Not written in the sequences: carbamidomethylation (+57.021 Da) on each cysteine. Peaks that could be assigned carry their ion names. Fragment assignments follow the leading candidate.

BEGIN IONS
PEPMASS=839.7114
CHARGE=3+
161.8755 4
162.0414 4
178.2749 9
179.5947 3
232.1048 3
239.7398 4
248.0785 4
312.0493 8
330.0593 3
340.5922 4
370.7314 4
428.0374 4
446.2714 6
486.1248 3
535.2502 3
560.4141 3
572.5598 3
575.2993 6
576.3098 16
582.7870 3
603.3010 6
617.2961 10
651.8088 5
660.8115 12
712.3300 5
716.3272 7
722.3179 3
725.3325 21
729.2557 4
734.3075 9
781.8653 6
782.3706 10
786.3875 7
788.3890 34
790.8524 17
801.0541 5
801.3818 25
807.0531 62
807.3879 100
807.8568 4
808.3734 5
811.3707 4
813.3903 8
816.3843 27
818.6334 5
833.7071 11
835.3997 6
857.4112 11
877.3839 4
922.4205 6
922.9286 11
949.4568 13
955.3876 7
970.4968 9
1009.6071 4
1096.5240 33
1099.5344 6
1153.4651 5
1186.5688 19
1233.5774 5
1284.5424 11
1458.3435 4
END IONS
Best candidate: unknown

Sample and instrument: Species listed for the study: Saccharomyces cerevisiae and Homo sapiens. Sample conditions: extract: phosphopeptides (Fe(III)-IMAC enrichment). These spectra were measured on Orbitrap Fusion Lumos.